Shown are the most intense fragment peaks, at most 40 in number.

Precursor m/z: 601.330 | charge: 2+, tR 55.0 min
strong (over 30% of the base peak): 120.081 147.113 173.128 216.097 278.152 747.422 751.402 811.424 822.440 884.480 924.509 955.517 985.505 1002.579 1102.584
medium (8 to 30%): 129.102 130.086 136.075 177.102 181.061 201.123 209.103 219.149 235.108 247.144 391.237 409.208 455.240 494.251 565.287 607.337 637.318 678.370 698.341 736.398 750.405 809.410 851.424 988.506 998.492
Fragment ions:
y1+: 147.11
y2+: 278.15
y3+: 391.24
y6+: 747.42
y7+: 884.48
y8+: 955.52
y9+: 1102.58
b2+: 247.14
b4+: 455.24
b6+: 698.34
b7+: 811.42
b8+: 924.51
y1-H2O+: 129.10
y1-NH3+: 130.09
b5-H2O+: 494.25
a2+: 219.15
internal-AH: 209.10
immonium F: 120.08
Peptide: VFAHGWILMK (99%)
Monoisotopic mass: 1200.6478 Da
Explained intensity: 57%
Backbone bonds with an ion: 8 of 9
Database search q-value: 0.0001
Source protein: Methionine--tRNA ligase (metG, P67578)
Protein positions: 296-305
Species: Staphylococcus aureus
Neutral mass: 1200.645 Da

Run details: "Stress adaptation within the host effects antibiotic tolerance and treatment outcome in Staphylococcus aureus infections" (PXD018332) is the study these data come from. The biological material was derived from Staphylococcus aureus. Recorded for this sample: extract: insoluble protein fraction, trypsin digest. Proteolysis: trypsin. Source instrument: Q Exactive.